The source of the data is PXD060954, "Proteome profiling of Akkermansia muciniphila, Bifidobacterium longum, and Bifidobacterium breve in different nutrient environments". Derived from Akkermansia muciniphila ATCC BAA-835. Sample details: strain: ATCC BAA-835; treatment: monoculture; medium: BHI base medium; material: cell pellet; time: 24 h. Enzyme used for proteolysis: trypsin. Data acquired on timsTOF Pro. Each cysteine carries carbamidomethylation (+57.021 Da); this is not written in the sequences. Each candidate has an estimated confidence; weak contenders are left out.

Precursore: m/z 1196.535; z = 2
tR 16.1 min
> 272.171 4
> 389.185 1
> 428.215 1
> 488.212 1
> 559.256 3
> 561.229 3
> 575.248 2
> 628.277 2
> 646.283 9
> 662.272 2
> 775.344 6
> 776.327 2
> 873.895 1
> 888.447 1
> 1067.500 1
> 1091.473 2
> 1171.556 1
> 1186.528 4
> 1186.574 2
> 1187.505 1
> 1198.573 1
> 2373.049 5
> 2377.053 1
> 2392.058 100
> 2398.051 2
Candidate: MQIDASPANYDPNSIGNNW(diox)PR
Estimated confidence: long shot
Observed mass: 2391.055 Da
Fragment ions: 2392.058: precursor | 646.283: b6 | 775.344: y6 | 272.171: y2 | 559.256: b5 | 1186.574: y10 | 628.277: b6-H2O | 1091.473: b10 | 488.212: b4 | 873.895: y15++ | 888.447: y7